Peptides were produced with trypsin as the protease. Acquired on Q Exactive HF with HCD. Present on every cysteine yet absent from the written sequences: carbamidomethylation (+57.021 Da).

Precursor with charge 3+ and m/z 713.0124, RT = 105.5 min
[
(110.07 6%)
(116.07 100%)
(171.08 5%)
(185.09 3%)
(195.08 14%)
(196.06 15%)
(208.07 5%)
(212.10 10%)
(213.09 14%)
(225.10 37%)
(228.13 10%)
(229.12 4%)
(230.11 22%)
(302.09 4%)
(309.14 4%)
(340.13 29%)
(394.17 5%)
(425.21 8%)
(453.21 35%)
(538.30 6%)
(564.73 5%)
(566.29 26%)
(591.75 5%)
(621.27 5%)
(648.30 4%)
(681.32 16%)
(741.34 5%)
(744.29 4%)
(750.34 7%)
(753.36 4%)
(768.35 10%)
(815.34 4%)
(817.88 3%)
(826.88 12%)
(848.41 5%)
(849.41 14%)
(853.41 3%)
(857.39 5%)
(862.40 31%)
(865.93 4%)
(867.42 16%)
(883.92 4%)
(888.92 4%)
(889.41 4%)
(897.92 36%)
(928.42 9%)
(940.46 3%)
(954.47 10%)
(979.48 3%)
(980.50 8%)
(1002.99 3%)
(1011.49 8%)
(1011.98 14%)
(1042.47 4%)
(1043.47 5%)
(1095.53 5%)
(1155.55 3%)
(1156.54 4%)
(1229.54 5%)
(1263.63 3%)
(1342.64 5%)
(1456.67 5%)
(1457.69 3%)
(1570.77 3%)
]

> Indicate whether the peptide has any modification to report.
Yes - oxidation on M15.

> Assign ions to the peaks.
m/z 116.07: y(1)
m/z 230.11: y(2)
m/z 225.10: b(2)
m/z 340.13: b(3)
m/z 453.21: b(4)
m/z 566.29: b(5)
m/z 681.32: b(6)
m/z 768.35: b(7)
m/z 867.42: b(8)
m/z 1095.53: b(10)
m/z 753.36: b(14)++
m/z 826.88: b(15)++
m/z 862.40: b(16)++
m/z 897.92: b(17)++
m/z 954.47: b(18)++
m/z 1011.49: b(19)++
m/z 212.10: y(2)-H2O
m/z 213.09: y(2)-NH3
m/z 750.34: b(7)-H2O
m/z 849.41: b(8)-H2O
m/z 425.21: b(8)-H2O++
m/z 817.88: b(15)-H2O++
m/z 888.92: b(17)-H2O++
m/z 538.30: a(5)
m/z 228.13: int(LN)
m/z 229.12: int(DL)
m/z 110.07: immonium H
m/z 1011.98: b(19)++ isotope

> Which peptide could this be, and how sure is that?
1. SHDLIDSVIDSVHSM[Oxidation]AALNP (confidence 99%)

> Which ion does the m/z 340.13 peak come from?
The ion observed at m/z 340.13 is b(3). It represents the first 3 residues (SHD), charge 1+.

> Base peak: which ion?
For m/z 116.07, the assignment is y(1): the last residue (P), charge 1+.

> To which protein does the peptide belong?
NAD(P)-binding Rossmann-fold superfamily protein (At4g09750, Q9SZ91), residues 303 to 322; it is shared, with other genes numbering 3.

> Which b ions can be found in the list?
b2, b3, b4, b5, b6, b7, b8, b10, b14, b15, b16, b17, b18 and b19.